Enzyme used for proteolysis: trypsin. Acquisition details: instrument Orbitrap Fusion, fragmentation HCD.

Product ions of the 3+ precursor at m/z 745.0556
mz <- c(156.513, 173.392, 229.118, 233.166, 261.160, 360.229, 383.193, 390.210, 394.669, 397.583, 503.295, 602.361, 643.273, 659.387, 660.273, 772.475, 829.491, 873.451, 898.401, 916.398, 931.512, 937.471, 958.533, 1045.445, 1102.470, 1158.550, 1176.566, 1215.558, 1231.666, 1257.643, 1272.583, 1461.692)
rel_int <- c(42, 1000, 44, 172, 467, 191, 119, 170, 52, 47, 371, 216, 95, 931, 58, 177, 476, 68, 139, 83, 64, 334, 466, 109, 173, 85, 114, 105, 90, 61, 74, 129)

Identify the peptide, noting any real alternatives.
FLVPGEVMESSVEGIGVLTNR
Probability: 99%

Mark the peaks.
229.118 [internal EV]; 233.166 [a2]; 261.160 [b2]; 360.229 [b3]; 383.193 [internal VPGE]; 390.210 [y3]; 503.295 [y4]; 602.361 [y5]; 643.273 [internal PGEVME]; 659.387 [y6]; 772.475 [y7]; 829.491 [y8]; 873.451 [b8]; 937.471 [y18^2]; 958.533 [y9]; 1158.550 [b11-H2O]; 1176.566 [b11]; 1231.666 [y12]; 1461.692 [b14]

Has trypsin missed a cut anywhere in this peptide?
Zero missed sites.

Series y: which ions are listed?
y3, y4, y5, y6, y7, y8, y9, y12 and y18.

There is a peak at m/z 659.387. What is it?
The peak at m/z 659.387 is the ion y6, which here means the last 6 residues (GVLTNR), charge 1+.